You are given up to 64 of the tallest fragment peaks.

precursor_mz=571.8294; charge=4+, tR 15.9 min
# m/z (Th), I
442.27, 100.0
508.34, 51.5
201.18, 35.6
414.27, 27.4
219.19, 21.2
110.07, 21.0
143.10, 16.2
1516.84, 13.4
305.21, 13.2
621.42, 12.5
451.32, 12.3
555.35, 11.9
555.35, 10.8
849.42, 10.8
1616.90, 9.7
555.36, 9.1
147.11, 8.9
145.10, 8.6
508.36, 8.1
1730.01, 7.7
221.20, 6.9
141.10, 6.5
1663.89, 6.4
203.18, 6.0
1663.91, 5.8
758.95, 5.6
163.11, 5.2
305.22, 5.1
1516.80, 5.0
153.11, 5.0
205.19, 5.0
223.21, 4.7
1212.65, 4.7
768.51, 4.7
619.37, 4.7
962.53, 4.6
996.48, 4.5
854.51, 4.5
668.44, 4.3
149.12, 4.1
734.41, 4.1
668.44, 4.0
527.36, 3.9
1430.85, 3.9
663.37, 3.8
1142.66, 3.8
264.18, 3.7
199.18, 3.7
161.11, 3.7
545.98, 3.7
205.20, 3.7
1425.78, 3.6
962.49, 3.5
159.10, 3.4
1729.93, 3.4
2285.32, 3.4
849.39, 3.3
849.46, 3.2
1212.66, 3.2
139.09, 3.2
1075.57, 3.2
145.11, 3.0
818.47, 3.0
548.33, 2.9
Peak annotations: {"451.32": "y(1)", "508.34": "y(2)", "621.42": "y(3)", "768.51": "y(4)", "1430.85": "y(7)", "1616.90": "y(9)", "1730.01": "y(10)", "442.27": "b(1)", "555.36": "b(2)", "668.44": "b(3)", "854.51": "b(5)", "1516.84": "b(8)", "758.95": "b(8)++", "1663.91": "b(9)", "414.27": "a(1)", "527.36": "a(2)", "1142.66": "prec++", "548.33": "internal K[iTRAQ8plex]D", "619.37": "internal GEK[iTRAQ8plex]", "734.41": "internal GEK[iTRAQ8plex]D", "110.07": "imm H", "305.21": "tag ion"}
Top candidate: [iTRAQ8plex]-HIIGEK[iTRAQ8plex]DDFIGK[iTRAQ8plex], almost certain
Monoisotopic mass: 2283.3355 Da | Backbone bonds with an ion: 8 of 11

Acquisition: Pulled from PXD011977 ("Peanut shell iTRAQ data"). Organism of origin: Arachis hypogaea. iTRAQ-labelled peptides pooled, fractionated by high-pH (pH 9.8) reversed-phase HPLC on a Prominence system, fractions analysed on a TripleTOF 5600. Sample details: run type: fraction series; material: shell; extract: high-pH reversed-phase peptide fraction; itraq channels: mixed treatment conditions. Digestion: trypsin. Which instrument? TripleTOF 5600.